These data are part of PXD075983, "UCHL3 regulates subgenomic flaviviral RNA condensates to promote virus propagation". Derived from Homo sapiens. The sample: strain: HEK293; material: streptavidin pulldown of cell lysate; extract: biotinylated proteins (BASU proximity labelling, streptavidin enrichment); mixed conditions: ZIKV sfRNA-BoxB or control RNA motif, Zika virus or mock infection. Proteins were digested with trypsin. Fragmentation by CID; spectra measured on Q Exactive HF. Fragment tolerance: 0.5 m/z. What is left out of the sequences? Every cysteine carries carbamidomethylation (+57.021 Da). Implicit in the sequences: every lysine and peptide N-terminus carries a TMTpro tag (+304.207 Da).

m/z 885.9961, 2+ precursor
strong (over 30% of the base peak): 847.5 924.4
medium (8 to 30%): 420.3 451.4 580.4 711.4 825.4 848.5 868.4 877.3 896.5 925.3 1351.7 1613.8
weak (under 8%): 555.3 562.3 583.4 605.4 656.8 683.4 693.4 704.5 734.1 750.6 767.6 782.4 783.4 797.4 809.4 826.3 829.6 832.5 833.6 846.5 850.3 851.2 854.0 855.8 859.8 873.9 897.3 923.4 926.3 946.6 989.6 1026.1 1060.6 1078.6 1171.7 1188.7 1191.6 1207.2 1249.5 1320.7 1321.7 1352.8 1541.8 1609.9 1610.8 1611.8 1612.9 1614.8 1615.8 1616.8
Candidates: {"DYQNVPGIEK": "firm"}
Calculated monoisotopic mass: 1769.9809 Da; Precursor error: -1.8 ppm; Share of listed intensity explained: 70%; Bond coverage: 9 of 9; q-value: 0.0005; From protein: Small ribosomal subunit protein uS15m (MRPS15, P82914); Neutral mass: 1769.978 Da
Identified fragments: 420.3 [b1], 451.4 [y1], 555.3 [a2], 562.3 [y2-H2O], 580.4 [y2], 583.4 [b2], 683.4 [a3], 711.4 [b3], 750.6 [y4], 797.4 [a4], 825.4 [b4], 826.3 [b4 M+1], 829.6 [y5-H2O], 847.5 [y5], 848.5 [y5 M+1], 877.3 [parent-H2O++], 896.5 [a5], 924.4 [b5], 925.3 [b5 M+1], 946.6 [y6], 1078.6 [b7], 1171.7 [y8-NH3], 1188.7 [y8], 1191.6 [b8], 1320.7 [b9], 1321.7 [b9 M+1], 1351.7 [y9], 1352.8 [y9 M+1]